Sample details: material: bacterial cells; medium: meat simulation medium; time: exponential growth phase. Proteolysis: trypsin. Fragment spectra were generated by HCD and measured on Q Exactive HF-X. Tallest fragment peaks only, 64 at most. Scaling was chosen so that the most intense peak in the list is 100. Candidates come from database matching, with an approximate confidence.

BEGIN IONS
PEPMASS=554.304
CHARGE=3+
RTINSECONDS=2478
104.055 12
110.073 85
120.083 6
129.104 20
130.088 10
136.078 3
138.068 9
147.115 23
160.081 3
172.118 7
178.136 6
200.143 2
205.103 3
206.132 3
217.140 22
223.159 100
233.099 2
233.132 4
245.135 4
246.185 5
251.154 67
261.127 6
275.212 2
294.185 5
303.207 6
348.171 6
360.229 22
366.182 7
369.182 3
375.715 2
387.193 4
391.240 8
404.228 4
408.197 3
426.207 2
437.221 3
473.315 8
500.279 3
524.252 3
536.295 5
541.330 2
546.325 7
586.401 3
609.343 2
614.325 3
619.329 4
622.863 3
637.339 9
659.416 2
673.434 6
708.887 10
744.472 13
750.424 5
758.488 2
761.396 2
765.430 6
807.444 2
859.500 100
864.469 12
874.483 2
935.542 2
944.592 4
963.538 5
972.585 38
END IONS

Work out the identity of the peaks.
110.07 = Imm-H | 147.12 = y1 | 217.14 = a2 | 129.10 = y1-H2O | 104.06 = Imm-M | 130.09 = y1-NH3 | 708.89 = y13++ | 765.43 = y14++ | 245.14 = b2 | 944.59 = y9 | 136.08 = Imm-Y | 622.86 = y11++ | 541.33 = y10++ | 758.49 = y7 | 659.42 = y6 | 275.21 = y2

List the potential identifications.
1. MLGDYHSVVIEAAKK | 99%

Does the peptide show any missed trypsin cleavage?
Uncut after K14; total 1.